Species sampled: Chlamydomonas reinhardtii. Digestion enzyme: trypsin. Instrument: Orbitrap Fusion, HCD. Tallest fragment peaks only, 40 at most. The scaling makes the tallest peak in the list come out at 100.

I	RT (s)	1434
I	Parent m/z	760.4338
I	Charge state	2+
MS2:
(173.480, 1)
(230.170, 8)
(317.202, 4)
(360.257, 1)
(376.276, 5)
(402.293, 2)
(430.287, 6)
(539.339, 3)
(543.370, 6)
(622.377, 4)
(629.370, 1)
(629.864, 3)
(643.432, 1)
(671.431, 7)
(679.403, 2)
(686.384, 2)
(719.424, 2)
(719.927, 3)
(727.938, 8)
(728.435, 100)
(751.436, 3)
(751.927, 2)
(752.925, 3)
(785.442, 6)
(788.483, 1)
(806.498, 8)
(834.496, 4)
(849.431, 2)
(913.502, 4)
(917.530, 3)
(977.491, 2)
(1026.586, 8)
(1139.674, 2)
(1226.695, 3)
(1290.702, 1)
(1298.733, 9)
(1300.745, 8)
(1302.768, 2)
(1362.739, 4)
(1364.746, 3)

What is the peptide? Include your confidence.
(tmt)-SLLQYM(ox)YK(tmt) (confidence 0.99)

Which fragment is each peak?
230.17 tag ion; 317.20 b1+; 376.28 y1+; 402.29 a2+; 430.29 b2+; 539.34 y2+; 543.37 b3+; 622.38 y3-CH4SO+; 643.43 a4+; 671.43 b4+; 686.38 y3+; 728.44 parent-CH4SO++; 751.44 parent-H2O++; 751.93 parent-NH3++; 785.44 y4-CH4SO+; 806.50 a5+; 834.50 b5+; 849.43 y4+; 913.50 y5-CH4SO+; 917.53 b6-CH4SO+; 977.49 y5+; 1026.59 y6-CH4SO+; 1139.67 y7-CH4SO+

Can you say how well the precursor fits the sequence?
Theoretical m/z = 760.4334, thus error = +0.6 ppm.

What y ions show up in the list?
y1, y2, y3, y4 and y5.

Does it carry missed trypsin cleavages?
No.

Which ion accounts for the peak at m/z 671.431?
The peak at m/z 671.431 is the ion b4+, which here means the first 4 residues (SLLQ), charge 1+.